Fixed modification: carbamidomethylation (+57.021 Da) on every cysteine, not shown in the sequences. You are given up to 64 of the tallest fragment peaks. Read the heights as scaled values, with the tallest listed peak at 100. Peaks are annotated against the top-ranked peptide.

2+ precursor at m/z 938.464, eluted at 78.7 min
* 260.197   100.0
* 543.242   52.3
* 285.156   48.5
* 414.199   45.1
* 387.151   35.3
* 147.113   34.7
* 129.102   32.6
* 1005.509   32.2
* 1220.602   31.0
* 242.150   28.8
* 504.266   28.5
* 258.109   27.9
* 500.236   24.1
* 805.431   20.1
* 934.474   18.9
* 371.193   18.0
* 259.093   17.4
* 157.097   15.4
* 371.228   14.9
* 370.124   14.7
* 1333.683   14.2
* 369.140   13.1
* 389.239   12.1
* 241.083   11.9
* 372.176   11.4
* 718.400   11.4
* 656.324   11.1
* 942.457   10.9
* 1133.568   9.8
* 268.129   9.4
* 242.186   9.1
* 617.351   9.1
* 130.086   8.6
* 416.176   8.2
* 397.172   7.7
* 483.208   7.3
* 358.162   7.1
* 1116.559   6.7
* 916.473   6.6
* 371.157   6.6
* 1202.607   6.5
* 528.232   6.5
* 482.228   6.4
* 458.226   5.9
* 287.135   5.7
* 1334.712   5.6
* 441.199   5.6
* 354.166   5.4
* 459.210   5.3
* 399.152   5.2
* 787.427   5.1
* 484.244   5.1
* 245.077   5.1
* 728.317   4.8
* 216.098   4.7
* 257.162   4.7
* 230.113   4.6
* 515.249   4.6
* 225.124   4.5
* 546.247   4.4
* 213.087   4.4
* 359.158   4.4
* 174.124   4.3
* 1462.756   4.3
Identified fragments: {"a1": 129.10, "y1-NH3": 130.09, "y1": 147.11, "b1": 157.10, "internal SQ": 216.10, "internal QE-CO": 230.11, "internal EE-H2O": 241.08, "y2-H2O": 242.19, "internal DE": 245.08, "a2": 257.16, "internal QE": 258.11, "internal EE": 259.09, "y2": 260.20, "b2-NH3": 268.13, "b2": 285.16, "internal SQA": 287.14, "internal EEL-H2O": 354.17, "internal IDE": 358.16, "internal QEE-H2O": 369.14, "y3-H2O": 371.23, "internal EEL": 372.18, "internal QEE": 387.15, "y3": 389.24, "b3-NH3": 397.17, "b3": 414.20, "internal SQAE": 416.18, "internal ELSQ": 458.23, "internal EELS": 459.21, "internal QEEL": 500.24, "y4": 504.27, "a4": 515.25, "b4": 543.24, "y5": 617.35, "b5": 656.32, "y6": 718.40, "y7-H2O": 787.43, "y7": 805.43, "y8": 934.47, "b8": 942.46, "y9": 1005.51, "y10": 1133.57, "y11": 1220.60, "y12": 1333.68}
Proposed peptides:
1) (carb)-LQEELSQAESTIDELK | very strong
Molecular formula: C78H130N20O33 | Calculated mass: 1874.9109 Da | Intensity explained: 83% | Protein's organism: Homo sapiens | Measured neutral mass: 1874.913 Da

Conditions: The sample was obtained from Homo sapiens. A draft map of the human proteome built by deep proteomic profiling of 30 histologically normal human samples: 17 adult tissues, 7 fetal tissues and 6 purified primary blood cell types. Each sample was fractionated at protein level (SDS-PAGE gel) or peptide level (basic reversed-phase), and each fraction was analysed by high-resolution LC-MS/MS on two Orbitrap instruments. Digestion of the proteins employed trypsin. Method used for fragmentation: HCD.